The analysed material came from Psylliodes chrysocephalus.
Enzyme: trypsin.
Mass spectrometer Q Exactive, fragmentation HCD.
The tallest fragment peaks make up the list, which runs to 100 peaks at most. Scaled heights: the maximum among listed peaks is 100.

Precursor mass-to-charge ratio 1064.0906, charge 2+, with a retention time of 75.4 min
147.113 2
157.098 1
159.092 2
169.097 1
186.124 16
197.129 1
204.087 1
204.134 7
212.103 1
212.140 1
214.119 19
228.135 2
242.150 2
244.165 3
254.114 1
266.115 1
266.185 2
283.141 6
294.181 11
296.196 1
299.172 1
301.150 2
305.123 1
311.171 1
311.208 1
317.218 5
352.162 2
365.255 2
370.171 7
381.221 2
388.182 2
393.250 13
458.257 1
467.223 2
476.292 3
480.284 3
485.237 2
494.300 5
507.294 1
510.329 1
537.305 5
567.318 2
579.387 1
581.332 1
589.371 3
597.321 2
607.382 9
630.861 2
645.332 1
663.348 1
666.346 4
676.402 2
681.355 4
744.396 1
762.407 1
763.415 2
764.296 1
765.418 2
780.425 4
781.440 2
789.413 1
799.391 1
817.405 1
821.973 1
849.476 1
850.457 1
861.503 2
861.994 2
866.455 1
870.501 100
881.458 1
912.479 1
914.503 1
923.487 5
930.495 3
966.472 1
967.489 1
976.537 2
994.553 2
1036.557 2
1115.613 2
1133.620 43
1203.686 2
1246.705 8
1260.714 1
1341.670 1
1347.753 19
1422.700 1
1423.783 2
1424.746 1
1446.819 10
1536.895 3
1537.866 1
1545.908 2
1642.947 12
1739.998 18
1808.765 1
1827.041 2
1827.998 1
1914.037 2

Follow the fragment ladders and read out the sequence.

The precursor's neutral mass is 2126.167 Da, given m/z 1064.0906 and charge 2+.

y ions in order from the C-terminus, measured from water plus a proton (19.018):
y1 147.113: +128.095 = K
y2 204.134: +57.021 = G
y3 317.218: +113.084 = L/I
y4 480.284: +163.066 = Y
y5 537.305: +57.021 = G
y6 666.346: +129.041 = E
y7 765.418: +99.072 = V
y8 866.455: +101.037 = T
y9 923.487: +57.032 = G
y10 1036.557: +113.070 = L/I
y11 1133.620: +97.063 = P
y12 1246.705: +113.085 = L/I
y13 1347.753: +101.048 = T
y14 1446.819: +99.066 = V
y16 1642.947: +196.128 = perhaps P + V (order unknown)
y17 1739.998: +97.051 = P
y18 1827.041: +87.043 = S
Subtracting the last y ion from MH+: 300.13 = perhaps H + Y, or N + W (order unknown)

With a proton (1.007) as the starting point, the b ladder from the N-terminus reads:
b2 214.119: +213.112 = perhaps G + R, or N + V (order unknown)
b3 301.150: +87.031 = S
b4 388.182: +87.032 = S
b5 485.237: +97.055 = P
b7 681.355: +196.118 = perhaps P + V (order unknown)
b8 780.425: +99.070 = V
b10 994.553: +214.128 = perhaps L/I + T (order unknown)

Reading, N- to C-terminus: (213.112 Da)SSP(196.118 Da)VTLPLGTVEGYLGK (unresolved stretches are given as masses). Each L may be isoleucine.

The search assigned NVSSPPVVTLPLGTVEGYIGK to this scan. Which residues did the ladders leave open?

Gap 213.112 -> NV (213.111)
Gap 196.118 -> PV (196.121)
Total: 2126.162 Da calculated, 2126.167 Da from the precursor.

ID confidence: high, 99%
Labelled peaks:
- 147.11: y1
- 204.13: y2
- 317.22: y3
- 480.28: y4
- 537.31: y5
- 666.35: y6
- 765.42: y7
- 866.46: y8
- 923.49: y9
- 1036.56: y10
- 1133.62: y11
- 567.32: y11^2
- 1246.71: y12
- 1347.75: y13
- 1446.82: y14
- 1545.91: y15
- 1642.95: y16
- 821.97: y16^2
- 1740.00: y17
- 870.50: y17^2
- 1827.04: y18
- 1914.04: y19
- 214.12: b2
- 301.15: b3
- 388.18: b4
- 485.24: b5
- 681.36: b7
- 780.43: b8
- 994.55: b10
- 1115.61: y11-H2O
- 861.50: y17-H2O^2
- 861.99: y17-NH3^2
- 283.14: b3-H2O
- 370.17: b4-H2O
- 467.22: b5-H2O
- 663.35: b7-H2O
- 762.41: b8-H2O
- 976.54: b10-H2O
- 186.12: a2
- 197.13: internal-PV
- 294.18: internal-PPV
- 296.20: internal-PVV
- 393.25: internal-PPVV
- 494.30: internal-PPVVT
- 510.33: internal-PVVTL
- 597.32: internal-PLGTVE
- 607.38: internal-PPVVTL